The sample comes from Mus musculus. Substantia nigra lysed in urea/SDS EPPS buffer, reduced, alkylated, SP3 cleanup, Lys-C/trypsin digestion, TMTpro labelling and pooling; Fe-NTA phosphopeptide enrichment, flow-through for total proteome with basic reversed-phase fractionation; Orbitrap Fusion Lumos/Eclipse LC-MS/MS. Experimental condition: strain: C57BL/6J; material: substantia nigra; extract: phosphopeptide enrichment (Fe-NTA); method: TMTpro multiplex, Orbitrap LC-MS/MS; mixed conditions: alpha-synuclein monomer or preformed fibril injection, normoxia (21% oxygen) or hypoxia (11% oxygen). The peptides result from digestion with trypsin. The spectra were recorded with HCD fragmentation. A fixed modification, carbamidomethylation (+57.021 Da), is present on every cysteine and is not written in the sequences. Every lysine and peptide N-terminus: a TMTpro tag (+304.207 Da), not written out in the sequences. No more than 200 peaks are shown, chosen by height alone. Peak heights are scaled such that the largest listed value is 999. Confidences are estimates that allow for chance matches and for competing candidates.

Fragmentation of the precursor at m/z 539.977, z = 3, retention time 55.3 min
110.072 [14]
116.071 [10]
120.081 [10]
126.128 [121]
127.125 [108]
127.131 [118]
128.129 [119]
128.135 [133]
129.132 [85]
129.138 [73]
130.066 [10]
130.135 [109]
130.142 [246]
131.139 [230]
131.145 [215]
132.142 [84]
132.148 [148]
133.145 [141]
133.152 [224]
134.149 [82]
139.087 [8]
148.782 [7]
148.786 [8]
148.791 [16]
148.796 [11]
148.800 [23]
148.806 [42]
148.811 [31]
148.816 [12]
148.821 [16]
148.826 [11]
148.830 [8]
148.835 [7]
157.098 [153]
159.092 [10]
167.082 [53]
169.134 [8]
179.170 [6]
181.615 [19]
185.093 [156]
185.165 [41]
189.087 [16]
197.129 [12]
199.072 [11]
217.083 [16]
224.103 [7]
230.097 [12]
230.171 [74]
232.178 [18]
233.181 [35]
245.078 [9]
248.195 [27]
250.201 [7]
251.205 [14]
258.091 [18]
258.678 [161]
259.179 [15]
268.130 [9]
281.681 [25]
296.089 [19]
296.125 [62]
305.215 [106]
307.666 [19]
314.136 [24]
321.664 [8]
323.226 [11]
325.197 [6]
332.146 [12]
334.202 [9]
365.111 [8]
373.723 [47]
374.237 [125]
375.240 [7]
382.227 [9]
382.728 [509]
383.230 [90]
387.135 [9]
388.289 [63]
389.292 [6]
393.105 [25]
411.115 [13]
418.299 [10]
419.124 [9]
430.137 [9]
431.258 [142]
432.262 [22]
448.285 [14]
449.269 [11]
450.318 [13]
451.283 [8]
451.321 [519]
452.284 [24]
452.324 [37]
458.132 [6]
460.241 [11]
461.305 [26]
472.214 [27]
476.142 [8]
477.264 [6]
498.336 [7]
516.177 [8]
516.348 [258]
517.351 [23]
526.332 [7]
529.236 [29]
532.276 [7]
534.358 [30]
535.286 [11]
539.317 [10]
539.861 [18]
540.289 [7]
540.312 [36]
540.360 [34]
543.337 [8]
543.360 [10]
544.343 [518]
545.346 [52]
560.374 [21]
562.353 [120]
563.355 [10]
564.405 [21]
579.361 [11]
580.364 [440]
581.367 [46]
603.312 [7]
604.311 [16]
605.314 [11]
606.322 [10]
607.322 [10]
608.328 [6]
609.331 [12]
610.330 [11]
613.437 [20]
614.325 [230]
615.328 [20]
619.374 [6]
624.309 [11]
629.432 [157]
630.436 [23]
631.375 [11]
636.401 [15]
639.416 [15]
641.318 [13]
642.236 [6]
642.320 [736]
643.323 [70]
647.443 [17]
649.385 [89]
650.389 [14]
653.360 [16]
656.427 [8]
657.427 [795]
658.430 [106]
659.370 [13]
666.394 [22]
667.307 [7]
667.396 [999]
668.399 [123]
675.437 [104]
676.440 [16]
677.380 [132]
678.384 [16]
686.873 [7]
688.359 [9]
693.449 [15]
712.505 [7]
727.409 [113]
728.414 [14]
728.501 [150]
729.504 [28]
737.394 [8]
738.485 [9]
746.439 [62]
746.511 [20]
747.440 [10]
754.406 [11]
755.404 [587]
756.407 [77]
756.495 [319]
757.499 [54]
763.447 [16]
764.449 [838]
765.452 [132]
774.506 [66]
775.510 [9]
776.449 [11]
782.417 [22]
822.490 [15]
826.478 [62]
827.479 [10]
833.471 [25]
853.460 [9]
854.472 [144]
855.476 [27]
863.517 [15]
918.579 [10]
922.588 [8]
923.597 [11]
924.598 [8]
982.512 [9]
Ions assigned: 451.321 y1 | 580.364 y2 | 667.396 y3 | 334.202 y3++ | 764.449 y4 | 382.728 y4++ | 863.517 y5 | 472.214 b1 | 529.236 b2 | 642.320 b3 | 755.404 b4 | 854.472 b5 | 562.353 y2-H2O | 281.681 y2-H2O++ | 649.385 y3-H2O | 325.197 y3-H2O++ | 746.439 y4-H2O | 373.723 y4-H2O++ | 431.258 b2-H3PO4 | 544.343 b3-H3PO4 | 624.309 b3-H2O | 657.427 b4-H3PO4 | 737.394 b4-H2O | 756.495 b5-H3PO4 | 614.325 a3 | 727.409 a4 | 826.478 a5 | 157.098 PS-CO internal | 167.082 PS-H2O internal | 169.134 VP-CO internal | 185.093 PS internal | 189.087 SE-CO internal | 197.129 VP internal | 199.072 SE-H2O internal | 217.083 SE internal | 296.125 PSE-H2O internal | 314.136 PSE internal | 305.215 cleaved tag | 126.128 tag reporter | 127.125 tag reporter | 127.131 tag reporter | 128.129 tag reporter | 128.135 tag reporter | 129.132 tag reporter | 129.138 tag reporter | 130.135 tag reporter | 130.142 tag reporter | 131.139 tag reporter | 131.145 tag reporter | 132.142 tag reporter | 132.148 tag reporter | 133.145 tag reporter | 133.152 tag reporter | 134.149 tag reporter | 383.230 y4++ 13C | 432.262 b2-H3PO4 13C | 452.324 y1 13C | 545.346 b3-H3PO4 13C | 563.355 y2-H2O 13C | 581.367 y2 13C | 615.328 a3 13C | 643.323 b3 13C | 650.389 y3-H2O 13C | 658.430 b4-H3PO4 13C | 668.399 y3 13C | 728.414 a4 13C | 747.440 y4-H2O 13C | 756.407 b4 13C | 757.499 b5-H3PO4 13C | 765.452 y4 13C | 827.479 a5 13C | 855.476 b5 13C
Leading candidate: S(+79.97)GILVPSEK (very strong, 99%)
Chemical formula: C57[13C]14H123N12[15N]4O23P
Monoisotopic mass: 1616.9036 Da
Observed mass: 1616.909 Da
Order taken from the database: none